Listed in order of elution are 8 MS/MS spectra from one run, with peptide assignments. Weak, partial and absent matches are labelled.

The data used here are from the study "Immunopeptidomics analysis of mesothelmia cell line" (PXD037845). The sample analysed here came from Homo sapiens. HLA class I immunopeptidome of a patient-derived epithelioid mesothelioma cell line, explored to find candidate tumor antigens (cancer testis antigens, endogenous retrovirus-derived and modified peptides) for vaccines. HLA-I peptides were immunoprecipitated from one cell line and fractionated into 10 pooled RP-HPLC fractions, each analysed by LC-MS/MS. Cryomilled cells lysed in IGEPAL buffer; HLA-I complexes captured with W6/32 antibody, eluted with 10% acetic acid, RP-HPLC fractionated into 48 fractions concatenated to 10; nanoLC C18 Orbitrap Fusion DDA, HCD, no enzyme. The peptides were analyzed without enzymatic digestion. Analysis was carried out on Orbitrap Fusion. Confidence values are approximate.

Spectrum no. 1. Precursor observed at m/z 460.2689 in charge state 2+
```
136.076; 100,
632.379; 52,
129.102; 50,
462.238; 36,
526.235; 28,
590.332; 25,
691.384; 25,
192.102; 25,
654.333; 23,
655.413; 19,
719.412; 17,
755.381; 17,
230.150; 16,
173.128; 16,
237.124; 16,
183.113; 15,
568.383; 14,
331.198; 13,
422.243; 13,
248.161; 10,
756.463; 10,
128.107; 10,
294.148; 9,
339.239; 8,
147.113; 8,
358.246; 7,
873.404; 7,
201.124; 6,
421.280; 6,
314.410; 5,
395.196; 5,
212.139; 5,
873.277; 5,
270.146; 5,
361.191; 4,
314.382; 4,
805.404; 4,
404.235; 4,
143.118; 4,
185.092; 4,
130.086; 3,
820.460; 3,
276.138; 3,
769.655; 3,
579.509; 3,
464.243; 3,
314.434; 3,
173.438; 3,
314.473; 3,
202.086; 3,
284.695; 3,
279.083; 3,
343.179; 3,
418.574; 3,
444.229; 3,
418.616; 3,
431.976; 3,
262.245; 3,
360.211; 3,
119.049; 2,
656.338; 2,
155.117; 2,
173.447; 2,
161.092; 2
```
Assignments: y1+ = 147.113, y2+ = 294.148, y3+ = 422.243, y5+ = 632.379, y6+ = 719.412, y6++ = 360.211, y7+ = 820.460, b2+ = 201.124, y1-H2O+ = 129.102, y1-NH3+ = 130.086, y2-CH4SO+ = 230.150, y2-H2O+ = 276.138, y3-CH4SO+ = 358.246, y3-H2O+ = 404.235, y5-CH4SO+ = 568.383, y6-CH4SO+ = 655.413, y7-CH4SO+ = 756.463, b2-H2O+ = 183.113, b3-H2O+ = 270.146, a2+ = 173.128, int(PIK) = 339.239
Proposed sequence: VTSPIKM(+15.99)K
Confidence: very strong
Runners-up: none in contention
Share of listed intensity explained: 39%
Backbone bonds with an ion: 6 of 7
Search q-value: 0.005
Measured neutral mass: 918.523 Da
Order not fixed by the main ion series: P4-I5

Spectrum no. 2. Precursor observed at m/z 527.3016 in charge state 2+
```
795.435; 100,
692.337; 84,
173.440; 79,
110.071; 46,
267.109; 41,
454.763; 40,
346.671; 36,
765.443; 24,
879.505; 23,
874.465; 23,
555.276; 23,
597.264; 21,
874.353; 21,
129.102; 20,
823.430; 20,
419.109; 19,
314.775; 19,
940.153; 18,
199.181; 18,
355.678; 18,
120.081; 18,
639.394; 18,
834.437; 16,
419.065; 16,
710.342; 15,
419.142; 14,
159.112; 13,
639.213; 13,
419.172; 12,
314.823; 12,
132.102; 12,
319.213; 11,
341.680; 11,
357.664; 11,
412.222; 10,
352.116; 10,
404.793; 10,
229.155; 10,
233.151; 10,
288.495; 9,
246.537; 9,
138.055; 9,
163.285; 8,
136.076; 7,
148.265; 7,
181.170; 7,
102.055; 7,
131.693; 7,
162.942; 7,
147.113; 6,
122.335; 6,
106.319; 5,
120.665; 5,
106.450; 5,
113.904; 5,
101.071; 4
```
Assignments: -
Proposed sequence: none found
Measured neutral mass: 1052.589 Da

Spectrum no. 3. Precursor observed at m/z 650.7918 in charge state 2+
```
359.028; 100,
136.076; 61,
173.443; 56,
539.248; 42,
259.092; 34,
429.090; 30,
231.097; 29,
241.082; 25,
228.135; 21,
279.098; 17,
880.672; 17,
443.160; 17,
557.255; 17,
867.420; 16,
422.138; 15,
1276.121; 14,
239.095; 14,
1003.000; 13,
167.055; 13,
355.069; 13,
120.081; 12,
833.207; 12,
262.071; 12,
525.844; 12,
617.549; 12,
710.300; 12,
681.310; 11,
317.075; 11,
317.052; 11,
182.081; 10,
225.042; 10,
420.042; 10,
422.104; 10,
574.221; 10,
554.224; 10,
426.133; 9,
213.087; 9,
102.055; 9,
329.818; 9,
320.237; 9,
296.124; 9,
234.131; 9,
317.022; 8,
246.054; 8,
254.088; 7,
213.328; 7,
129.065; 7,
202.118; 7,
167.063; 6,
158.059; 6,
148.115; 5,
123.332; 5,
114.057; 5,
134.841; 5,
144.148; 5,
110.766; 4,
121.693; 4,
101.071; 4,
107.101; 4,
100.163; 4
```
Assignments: y1+ = 182.081, y2+ = 296.124, y3+ = 443.160, b2+ = 259.092, b5+ = 557.255, y2-NH3+ = 279.098, y3-NH3+ = 426.133, b2-H2O+ = 241.082, b5-H2O+ = 539.248, a1+ = 102.055, a2+ = 231.097, immonium Y = 136.076
Proposed sequence: EELNASTLM(+15.99)NY
Confidence: strong
Runners-up: none in contention
Share of listed intensity explained: 31%
Backbone bonds with an ion: 5 of 10
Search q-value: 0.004
Measured neutral mass: 1299.569 Da
Order not fixed by the main ion series: L3-A5, S6-L8

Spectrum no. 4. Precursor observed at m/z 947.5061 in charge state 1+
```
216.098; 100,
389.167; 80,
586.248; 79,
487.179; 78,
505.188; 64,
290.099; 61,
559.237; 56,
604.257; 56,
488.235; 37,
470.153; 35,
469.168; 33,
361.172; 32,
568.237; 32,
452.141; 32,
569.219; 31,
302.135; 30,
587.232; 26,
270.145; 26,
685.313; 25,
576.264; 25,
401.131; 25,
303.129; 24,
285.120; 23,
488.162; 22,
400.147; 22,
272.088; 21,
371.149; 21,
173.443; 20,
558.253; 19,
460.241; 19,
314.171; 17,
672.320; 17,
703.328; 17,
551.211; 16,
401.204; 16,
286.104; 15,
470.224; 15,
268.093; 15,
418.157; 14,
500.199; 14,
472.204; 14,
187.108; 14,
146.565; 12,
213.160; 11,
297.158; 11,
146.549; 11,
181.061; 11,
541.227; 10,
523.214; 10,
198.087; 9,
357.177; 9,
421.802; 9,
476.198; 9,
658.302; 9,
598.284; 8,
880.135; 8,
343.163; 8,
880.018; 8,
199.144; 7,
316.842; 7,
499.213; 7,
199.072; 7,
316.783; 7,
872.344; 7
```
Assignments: b2+ = 216.098, b3+ = 303.129, b5+ = 505.188, b6+ = 604.257, b7+ = 703.328, b5-H2O+ = 487.179, b5-NH3+ = 488.162, b6-H2O+ = 586.248, b6-NH3+ = 587.232, b7-H2O+ = 685.313, a6+ = 576.264, int(SSD-H2O) = 272.088, int(SSD) = 290.099, int(SDV) = 302.135, int(DVV) = 314.171, int(SSDV) = 389.167, int(SDVV) = 401.204, int(QSSD) = 418.157
Proposed sequence: SQSSDVVLL
Confidence: strong
Runners-up: SQSDSVVLL [very weak]
The peaks leave doubt about the order of one residue pair.
Share of listed intensity explained: 49%
Backbone bonds with an ion: 5 of 8
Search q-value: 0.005
Measured neutral mass: 946.499 Da
Order not fixed by the main ion series: S1-Q2, S4-D5

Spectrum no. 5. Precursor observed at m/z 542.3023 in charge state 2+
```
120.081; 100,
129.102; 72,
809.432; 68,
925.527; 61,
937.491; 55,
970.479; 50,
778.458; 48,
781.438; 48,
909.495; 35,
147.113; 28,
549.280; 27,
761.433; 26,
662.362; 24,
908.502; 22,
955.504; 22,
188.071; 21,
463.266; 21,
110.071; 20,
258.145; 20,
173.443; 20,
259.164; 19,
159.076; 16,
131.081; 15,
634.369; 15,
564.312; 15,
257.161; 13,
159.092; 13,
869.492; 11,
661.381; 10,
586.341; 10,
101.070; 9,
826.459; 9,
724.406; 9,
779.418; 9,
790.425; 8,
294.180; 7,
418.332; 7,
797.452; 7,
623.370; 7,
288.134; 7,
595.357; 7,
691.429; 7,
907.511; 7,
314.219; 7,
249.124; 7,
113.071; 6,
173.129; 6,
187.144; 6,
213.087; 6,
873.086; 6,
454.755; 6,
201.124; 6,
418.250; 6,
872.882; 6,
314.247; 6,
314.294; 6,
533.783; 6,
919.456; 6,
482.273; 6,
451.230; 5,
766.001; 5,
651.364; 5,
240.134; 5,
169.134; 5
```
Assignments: -
Proposed sequence: no peptide assigned
Measured neutral mass: 1082.590 Da

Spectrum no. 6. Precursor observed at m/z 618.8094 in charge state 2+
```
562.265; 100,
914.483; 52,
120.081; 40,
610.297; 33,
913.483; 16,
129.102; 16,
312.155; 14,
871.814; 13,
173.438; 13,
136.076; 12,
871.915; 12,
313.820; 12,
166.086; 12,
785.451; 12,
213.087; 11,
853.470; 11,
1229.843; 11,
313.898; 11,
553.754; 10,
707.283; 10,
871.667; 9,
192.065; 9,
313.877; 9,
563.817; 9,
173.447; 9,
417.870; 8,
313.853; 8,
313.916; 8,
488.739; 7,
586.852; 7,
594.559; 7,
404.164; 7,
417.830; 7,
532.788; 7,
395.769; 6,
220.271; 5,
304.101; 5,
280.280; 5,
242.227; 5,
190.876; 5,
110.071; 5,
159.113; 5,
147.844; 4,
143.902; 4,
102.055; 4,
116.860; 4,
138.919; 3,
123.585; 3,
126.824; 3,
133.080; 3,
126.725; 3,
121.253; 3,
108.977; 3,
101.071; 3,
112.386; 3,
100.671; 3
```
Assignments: -
Proposed sequence: unidentified
Measured neutral mass: 1235.604 Da

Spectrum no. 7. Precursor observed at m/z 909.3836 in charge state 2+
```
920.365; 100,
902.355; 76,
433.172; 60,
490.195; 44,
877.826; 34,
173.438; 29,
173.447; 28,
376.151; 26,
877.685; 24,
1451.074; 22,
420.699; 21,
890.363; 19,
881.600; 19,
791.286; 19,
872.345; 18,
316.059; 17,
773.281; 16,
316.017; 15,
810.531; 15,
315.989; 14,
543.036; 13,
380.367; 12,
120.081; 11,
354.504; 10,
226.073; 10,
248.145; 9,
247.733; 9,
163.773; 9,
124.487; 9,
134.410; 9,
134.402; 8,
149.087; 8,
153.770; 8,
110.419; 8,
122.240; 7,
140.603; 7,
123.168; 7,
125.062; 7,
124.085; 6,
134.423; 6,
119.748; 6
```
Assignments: -
Proposed sequence: no reliable match
Measured neutral mass: 1816.753 Da

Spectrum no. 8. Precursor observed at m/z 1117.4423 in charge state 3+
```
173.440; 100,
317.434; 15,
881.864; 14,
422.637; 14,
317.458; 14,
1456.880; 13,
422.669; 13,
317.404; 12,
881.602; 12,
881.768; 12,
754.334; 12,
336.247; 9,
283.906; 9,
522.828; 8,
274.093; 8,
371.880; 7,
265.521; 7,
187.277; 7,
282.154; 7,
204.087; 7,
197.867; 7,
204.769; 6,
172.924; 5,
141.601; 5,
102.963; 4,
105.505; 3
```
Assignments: -
Proposed sequence: no confident match
Measured neutral mass: 3349.305 Da